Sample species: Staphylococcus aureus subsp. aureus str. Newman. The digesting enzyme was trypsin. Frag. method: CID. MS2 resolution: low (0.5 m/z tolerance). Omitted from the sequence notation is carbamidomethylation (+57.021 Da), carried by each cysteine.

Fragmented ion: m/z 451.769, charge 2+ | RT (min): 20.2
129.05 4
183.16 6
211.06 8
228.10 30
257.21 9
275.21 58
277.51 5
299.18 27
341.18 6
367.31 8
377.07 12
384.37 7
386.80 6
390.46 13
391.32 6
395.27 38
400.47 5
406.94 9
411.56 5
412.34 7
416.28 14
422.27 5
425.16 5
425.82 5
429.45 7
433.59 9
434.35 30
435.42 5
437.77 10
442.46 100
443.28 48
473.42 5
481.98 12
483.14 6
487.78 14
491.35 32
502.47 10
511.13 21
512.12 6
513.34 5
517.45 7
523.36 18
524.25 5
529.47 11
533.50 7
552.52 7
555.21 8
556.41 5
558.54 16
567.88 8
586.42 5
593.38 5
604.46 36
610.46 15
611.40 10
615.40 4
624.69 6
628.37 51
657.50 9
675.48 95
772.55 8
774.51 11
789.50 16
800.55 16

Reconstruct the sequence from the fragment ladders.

Taking the precursor at m/z 451.769 with its charge of 2+, we get a neutral mass of 901.523 Da.

Series: y; read from: C-terminus; start: water plus a proton (19.018):
y2 275.21: +256.19 = a gap consistent with K/Q + K/Q
y4 491.35: +216.14 = possibly D + T, or E + S
y5 604.46: +113.11 = L/I
y6 675.48: +71.02 = A
y7 789.50: +114.02 = N
Remainder from the last y ion to MH+: 113.03 = L/I

From a start of one proton (1.007), the b ions read from the N-terminal end:
b2 228.10: +227.09 = possibly A + R, or K/Q + V, or L/I + N
b3 299.18: +71.08 = A
b4 412.34: +113.16 = L/I
b5 513.34: +101.00 = T
b6 628.37: +115.03 = D
Remainder from the last b ion to MH+ minus water: 256.15 = a gap consistent with K/Q + K/Q

That gives LNALTD<256.19>; these steps do not settle the rest. Each L may be isoleucine.

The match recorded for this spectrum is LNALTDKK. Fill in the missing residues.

Gap 256.19 -> KK (256.190)
Whole peptide: calculated 901.523 Da, measured 901.523.

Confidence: high, 99%
What each peak is: y2 +KK at 275.21, y4 +TD at 491.35, y5 +L at 604.46, y6 +A at 675.48, y7 +N at 789.50, b2 +LN at 228.10, b3 +A at 299.18, b4 +L at 412.34, b5 +T at 513.34, b6 +D at 628.37, y1-18 at 129.05, y2-18 at 257.21, y4-18 at 473.42, y5-18 at 586.42, b2-17 at 211.06, b6-18 at 610.46, y7(2+) or b4-17 at 395.27, parent-18(2+) at 442.46